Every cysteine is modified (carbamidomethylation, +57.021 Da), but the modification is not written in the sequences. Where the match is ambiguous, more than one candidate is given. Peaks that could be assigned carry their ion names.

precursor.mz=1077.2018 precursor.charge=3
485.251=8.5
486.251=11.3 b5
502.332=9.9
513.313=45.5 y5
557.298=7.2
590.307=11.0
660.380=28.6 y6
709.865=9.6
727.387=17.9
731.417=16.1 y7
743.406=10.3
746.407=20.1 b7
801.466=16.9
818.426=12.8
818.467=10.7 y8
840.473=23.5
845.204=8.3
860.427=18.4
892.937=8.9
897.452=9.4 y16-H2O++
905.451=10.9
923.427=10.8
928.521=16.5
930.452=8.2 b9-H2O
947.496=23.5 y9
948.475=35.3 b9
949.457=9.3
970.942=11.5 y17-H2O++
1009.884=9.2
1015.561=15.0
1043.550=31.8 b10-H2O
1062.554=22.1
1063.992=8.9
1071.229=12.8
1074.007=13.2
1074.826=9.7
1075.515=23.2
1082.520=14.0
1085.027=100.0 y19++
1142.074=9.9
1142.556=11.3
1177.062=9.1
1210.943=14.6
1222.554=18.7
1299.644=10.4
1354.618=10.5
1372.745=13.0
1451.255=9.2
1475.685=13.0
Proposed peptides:
  TVVDAFLDSLPLM[Oxidation]FQDNFNVESAFGPALR: 90%
PTMs: oxidation on M13; Formula: C147H221N35O45S; Calculated monoisotopic mass: 3228.5802 Da; Precursor error: +1.1 ppm; Intensity explained: 43%; Cleavages seen: 9 of 28; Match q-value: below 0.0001; Precursor neutral mass: 3228.584 Da; Residues whose order the peaks leave open: T1-A5, F6-L7, D8-S9, P11-V20, G25-R29

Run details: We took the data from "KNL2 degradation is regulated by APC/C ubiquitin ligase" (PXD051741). Origin (species): Arabidopsis thaliana. Recorded for this sample: extract: IgG bead affinity purification, in-gel tryptic digest. Enzyme used for proteolysis: trypsin. Instrument for these spectra: maXis.